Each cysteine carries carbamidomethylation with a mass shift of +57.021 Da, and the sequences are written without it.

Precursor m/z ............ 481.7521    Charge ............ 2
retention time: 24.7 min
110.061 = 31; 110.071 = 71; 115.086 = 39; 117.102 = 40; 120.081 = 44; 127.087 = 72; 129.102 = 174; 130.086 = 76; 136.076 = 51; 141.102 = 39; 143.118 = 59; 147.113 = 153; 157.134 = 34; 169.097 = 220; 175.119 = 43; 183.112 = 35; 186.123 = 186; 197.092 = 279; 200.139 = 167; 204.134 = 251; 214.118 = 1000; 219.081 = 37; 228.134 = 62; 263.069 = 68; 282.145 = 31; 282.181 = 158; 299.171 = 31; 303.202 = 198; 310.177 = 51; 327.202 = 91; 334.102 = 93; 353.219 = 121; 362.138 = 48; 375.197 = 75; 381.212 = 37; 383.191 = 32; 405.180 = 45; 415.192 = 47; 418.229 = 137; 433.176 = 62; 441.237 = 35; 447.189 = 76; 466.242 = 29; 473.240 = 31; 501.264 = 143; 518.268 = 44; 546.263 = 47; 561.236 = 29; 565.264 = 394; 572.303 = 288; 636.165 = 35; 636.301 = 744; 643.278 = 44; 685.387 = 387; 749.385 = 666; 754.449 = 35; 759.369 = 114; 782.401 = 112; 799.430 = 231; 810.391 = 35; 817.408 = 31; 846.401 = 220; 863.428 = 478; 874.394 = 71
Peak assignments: 214.12 b2; 636.30 y6; 749.39 y7; 863.43 y8; 565.26 y5; 685.39 y7-CH4SO; 572.30 y6-CH4SO; 197.09 b2-NH3; 204.13 y2; 799.43 y8-CH4SO; 846.40 y8-NH3; 303.20 y3; 186.12 a2; 129.10 y1-H2O; 200.14 NL-CO internal; 147.11 y1; 501.26 y5-CH4SO; 418.23 y4; 759.37 b7; 327.20 b3; 447.19 LAM[Oxidation]D internal; 130.09 y1-NH3; 375.20 y7++; 263.07 M[Oxidation]D internal; 433.18 AM[Oxidation]DV internal; 228.13 NL internal; 310.18 b3-NH3; 362.14 M[Oxidation]DV internal; 643.28 b6-NH3; 219.08 AM[Oxidation] internal; 381.21 b4-NH3; 473.24 precursor-NH3++; 299.17 NLA internal
First choice: VNLAM[Oxidation]DVGK (very strong, 99%)
Formula: C40H71N11O14S; Precursor mass error: -0.6 ppm; Matched intensity: 79%; Cleavages seen: 8 of 8; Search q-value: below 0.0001; Source protein: Pyruvate kinase PKM (Pkm, P52480); Observed mass: 961.490 Da; Residues the ladder does not order: none

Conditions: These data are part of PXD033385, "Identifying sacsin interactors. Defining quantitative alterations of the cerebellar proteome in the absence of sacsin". Organisms in this study: Homo sapiens and Mus musculus. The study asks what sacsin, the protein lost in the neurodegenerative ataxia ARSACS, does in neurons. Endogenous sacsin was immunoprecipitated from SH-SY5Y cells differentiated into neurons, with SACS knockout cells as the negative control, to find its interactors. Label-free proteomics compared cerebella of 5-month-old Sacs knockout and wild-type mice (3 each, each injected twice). Recorded for this sample: strain: C57BL/6; material: cerebellum; genotype: wild type; extract: whole tissue lysate (8 M urea); method: Orbitrap Exploris 480. Enzyme used for proteolysis: trypsin. Method used for fragmentation: HCD.